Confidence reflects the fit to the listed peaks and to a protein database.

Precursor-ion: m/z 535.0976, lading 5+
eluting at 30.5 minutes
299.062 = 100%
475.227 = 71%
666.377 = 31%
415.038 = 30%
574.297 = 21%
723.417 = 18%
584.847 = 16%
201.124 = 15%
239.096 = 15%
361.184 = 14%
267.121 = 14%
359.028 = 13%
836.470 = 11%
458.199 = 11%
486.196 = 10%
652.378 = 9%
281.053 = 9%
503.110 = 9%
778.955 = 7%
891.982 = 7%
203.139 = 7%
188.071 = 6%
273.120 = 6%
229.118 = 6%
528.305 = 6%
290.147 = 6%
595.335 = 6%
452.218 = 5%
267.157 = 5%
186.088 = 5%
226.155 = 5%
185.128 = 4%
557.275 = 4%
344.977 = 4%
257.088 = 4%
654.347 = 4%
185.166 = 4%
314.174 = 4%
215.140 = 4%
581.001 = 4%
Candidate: SSNRRIEIVLYPKDLAEIVNADR
Estimated probability: 0.90
Elemental formula: C116H195N35O37
Theoretical neutral mass: 2670.4453 Da
Mass error: +2.4 ppm
Share of listed intensity explained: 40%
Protein's organism: Nitrospira moscoviensis
Peak identities: 290.147 (y2); 361.184 (y3); 475.227 (y4); 574.297 (y5); 528.305 (b9++); 584.847 (b10++); 666.377 (b11++); 778.955 (b13++); 836.470 (b14++); 273.120 (y2-NH3); 458.199 (y4-NH3); 557.275 (y5-NH3); 314.174 (internal-LAE); 654.347 (internal-PKDLAE)

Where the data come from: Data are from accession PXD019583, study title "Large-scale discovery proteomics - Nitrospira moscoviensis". Organism: Nitrospira moscoviensis. The sample: strain: M-1; genome: NZ_CP011801.1; material: cells; medium: NOB mineral salts medium with nitrite; setting: membrane bioreactor, steady state; extract: membrane protein fraction (DDM solubilised). The proteins underwent chymotrypsin digestion. Acquisition instrument: Q Exactive.